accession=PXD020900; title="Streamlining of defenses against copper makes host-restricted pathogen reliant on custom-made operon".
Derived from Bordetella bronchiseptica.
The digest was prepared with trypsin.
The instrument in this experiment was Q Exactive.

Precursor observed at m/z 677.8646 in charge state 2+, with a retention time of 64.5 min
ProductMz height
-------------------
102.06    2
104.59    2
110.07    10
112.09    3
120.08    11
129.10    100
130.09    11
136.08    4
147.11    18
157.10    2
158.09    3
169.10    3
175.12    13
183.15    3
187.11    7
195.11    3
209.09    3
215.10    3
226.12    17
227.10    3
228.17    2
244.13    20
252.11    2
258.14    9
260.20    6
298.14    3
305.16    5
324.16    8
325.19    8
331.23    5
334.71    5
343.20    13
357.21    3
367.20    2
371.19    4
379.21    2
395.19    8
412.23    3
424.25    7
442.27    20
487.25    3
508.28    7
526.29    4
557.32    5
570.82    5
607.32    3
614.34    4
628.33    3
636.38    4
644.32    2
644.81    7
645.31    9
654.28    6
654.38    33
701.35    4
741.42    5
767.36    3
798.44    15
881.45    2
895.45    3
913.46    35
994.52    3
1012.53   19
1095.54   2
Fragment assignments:
y1 +K	147.11
y2 +I	260.20
y3 +A	331.23
y5 +PE	557.32
y6 +P	654.38
y7 +S	741.42
y8 +G	798.44
y9 +N(+0.98)	913.46
y10 +V	1012.53
y11++ +K	570.82
y12++ +D	628.33
b2 +VD	215.10
b3 +K	343.20
b4 +V	442.27
b7 +N(+0.98)GS	701.35
b9 +PP	895.45
b11 +EA	1095.54
y1-H2O	129.10
y1-NH3	130.09
y6-H2O	636.38
y10-H2O	994.52
b3-H2O	325.19
b4-H2O	424.25
a2	187.11
int PP	195.11
int PE-H2O	209.09
int PE	227.10
int KV	228.17
int DK	244.13
int PEA	298.14
int PPE	324.16
int PPEA	395.19
int PPEAI	508.28
E immonium	102.06
First choice: VDKVN(+0.98)GSPPEAIK
Match confidence: high
Mods: deamidation on N5 | Chemical formula: C59H99N15O21 | Explained intensity: 72% | Backbone bonds with an ion: 12 of 12 | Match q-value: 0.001 | Protein: Transcription termination factor Rho (rho, A0ABR4RBF0) | Location: 116-128 | Residues the ladder does not order: none